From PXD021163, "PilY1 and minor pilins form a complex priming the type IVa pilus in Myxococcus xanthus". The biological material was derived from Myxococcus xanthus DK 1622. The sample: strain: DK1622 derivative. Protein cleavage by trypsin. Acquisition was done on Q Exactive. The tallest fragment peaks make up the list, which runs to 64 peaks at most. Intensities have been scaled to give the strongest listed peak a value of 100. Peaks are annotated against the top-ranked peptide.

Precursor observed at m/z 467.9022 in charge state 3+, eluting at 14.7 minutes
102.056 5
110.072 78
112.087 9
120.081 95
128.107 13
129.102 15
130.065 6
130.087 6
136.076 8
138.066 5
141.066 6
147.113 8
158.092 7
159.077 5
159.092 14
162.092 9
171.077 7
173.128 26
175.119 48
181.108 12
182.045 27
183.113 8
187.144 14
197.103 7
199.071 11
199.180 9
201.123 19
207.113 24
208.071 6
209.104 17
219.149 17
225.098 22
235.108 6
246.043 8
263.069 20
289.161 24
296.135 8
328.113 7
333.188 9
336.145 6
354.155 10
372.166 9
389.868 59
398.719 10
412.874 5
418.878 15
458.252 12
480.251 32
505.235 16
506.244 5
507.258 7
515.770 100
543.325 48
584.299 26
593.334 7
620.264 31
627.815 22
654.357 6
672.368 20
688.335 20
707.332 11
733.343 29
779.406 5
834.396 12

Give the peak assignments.
| m/z | ion |
|---|---|
| 175.119 | y1 |
| 398.719 | y6 2+ |
| 480.251 | y7 2+ |
| 515.770 | y8 2+ |
| 584.299 | y9 2+ |
| 389.868 | y9 3+ |
| 627.815 | y10 2+ |
| 418.878 | y10 3+ |
| 235.108 | b2 |
| 372.166 | b3 |
| 158.092 | y1-NH3 |
| 779.406 | y6-NH3 |
| 507.258 | y8-NH3 2+ |
| 354.155 | b3-H2O |
| 207.113 | a2 |
| 181.108 | HA-CO internal |
| 197.103 | SH-CO internal |
| 209.104 | HA internal |
| 225.098 | SH internal |
| 296.135 | SHA internal |
| 110.072 | imm(H) |
| 112.087 | imm(R-NH3) |
| 120.081 | imm(F) |
| 136.076 | imm(Y) |
| 159.092 | imm(W) |

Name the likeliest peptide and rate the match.
1) FSHAYWAAHRR | 99%